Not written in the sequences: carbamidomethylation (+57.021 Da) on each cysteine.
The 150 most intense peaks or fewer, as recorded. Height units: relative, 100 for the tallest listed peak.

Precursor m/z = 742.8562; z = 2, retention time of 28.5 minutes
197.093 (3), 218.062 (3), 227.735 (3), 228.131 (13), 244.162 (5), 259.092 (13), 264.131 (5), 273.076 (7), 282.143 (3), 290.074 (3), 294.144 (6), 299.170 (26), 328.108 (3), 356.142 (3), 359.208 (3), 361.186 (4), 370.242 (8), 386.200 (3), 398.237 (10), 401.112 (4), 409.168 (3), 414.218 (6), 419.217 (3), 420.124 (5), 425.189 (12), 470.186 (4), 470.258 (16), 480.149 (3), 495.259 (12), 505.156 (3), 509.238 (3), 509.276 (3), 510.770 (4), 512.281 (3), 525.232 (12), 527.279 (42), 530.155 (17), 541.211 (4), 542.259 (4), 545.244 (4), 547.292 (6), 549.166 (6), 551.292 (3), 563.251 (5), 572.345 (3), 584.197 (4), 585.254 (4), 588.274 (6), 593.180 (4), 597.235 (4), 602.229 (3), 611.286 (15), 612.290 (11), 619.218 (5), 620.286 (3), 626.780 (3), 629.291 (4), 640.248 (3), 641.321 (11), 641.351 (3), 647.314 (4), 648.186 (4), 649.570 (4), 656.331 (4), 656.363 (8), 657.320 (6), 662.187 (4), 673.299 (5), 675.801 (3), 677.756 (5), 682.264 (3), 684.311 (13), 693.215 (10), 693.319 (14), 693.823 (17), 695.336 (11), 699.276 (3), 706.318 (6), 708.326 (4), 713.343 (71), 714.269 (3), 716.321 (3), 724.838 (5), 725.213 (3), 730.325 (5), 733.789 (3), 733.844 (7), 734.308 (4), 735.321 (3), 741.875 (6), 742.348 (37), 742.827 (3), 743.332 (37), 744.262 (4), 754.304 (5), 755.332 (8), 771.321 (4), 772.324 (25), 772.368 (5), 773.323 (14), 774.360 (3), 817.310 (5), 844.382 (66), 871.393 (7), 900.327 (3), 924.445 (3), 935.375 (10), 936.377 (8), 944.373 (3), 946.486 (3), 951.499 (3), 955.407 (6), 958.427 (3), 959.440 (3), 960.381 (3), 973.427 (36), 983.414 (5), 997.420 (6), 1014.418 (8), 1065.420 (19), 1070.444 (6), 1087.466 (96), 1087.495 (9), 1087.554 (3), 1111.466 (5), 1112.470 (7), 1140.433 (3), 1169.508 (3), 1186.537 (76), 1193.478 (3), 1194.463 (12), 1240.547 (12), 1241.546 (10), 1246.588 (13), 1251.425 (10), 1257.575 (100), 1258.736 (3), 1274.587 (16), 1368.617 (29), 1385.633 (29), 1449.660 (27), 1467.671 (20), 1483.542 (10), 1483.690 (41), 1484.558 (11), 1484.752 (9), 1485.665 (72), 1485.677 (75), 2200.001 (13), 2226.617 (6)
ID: VQAVNEMGEGPEPK - 99%
Modifications: none
Chemical formula: C62H101N17O23S
Calculated mass: 1483.6977 Da
Intensity explained: 46%
Bonds covered: 10 of 13
Peak assignments:
- 228.13: b2
- 244.16: y2
- 282.14: b3-NH3
- 299.17: b3
- 370.24: a4
- 398.24: b4
- 470.26: y4
- 495.26: b5-NH3
- 509.28: y5-H2O
- 512.28: b5
- 527.28: y5
- 585.25: y11-NH3²⁺
- 620.29: y12-H2O²⁺
- 629.29: y12²⁺
- 641.32: b6
- 684.31: y13-H2O²⁺
- 693.32: y13²⁺
- 693.82: y13²⁺ isotope
- 695.34: y7-H2O
- 713.34: y7
- 733.84: parent-H2O²⁺
- 755.33: b7-NH3
- 772.37: b7
- 844.38: y8
- 955.41: y9-H2O
- 958.43: b9
- 973.43: y9
- 1070.44: y10-NH3
- 1087.47: y10
- 1169.51: y11-NH3
- 1186.54: y11
- 1240.55: y12-NH3
- 1241.55: y12-NH3 isotope
- 1257.58: y12
- 1368.62: y13-NH3
- 1385.63: y13

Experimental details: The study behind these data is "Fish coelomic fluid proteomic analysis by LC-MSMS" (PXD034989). Digestion: trypsin. Source instrument: timsTOF Pro.